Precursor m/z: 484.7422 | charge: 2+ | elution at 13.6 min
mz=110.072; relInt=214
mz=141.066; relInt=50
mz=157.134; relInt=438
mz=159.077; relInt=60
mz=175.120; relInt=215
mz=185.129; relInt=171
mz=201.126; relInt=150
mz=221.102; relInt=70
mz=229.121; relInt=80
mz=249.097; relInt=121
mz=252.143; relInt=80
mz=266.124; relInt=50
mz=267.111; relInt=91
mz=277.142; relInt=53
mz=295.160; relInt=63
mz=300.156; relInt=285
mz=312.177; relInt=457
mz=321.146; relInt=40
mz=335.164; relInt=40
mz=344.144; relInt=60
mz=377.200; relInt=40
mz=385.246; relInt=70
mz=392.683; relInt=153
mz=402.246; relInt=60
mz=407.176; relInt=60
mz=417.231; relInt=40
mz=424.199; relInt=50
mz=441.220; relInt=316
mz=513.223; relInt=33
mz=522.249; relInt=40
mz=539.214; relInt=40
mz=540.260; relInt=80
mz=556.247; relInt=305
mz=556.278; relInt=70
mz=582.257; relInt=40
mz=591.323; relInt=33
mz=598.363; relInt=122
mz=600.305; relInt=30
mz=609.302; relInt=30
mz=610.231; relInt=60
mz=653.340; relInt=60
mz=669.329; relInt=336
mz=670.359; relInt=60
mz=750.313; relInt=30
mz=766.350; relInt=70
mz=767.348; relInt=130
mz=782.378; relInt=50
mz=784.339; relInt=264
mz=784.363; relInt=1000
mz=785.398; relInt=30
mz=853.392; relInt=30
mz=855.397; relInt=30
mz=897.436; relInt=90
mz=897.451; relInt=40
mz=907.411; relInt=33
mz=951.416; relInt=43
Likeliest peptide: ALDLDEHR, 99%
Mods: none
Monoisotopic mass: 967.4723 Da
Bonds covered: 7 of 7
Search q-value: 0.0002
Neutral mass: 967.470 Da
Order taken from the database: none
What each peak is: 110.072 (Imm-H), 157.134 (a2), 175.120 (y1), 185.129 (b2), 249.097 (internal EH-H2O), 267.111 (internal EH), 300.156 (b3), 312.177 (y2), 335.164 (y5++), 344.144 (internal DLD), 392.683 (y6++), 424.199 (y3-NH3), 441.220 (y3), 539.214 (y4-NH3), 556.247 (y4), 669.329 (y5), 766.350 (y6-H2O), 784.363 (y6), 897.436 (y7)

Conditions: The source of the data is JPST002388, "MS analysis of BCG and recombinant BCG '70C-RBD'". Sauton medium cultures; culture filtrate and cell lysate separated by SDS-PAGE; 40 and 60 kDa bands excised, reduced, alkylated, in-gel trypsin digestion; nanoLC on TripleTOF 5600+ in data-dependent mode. Experimental condition: organism: Mycobacterium bovis BCG; medium: Sauton medium; extract: SDS-PAGE gel band, in-gel trypsin digest. The sample was digested using trypsin. Spectrometer: TripleTOF 5600.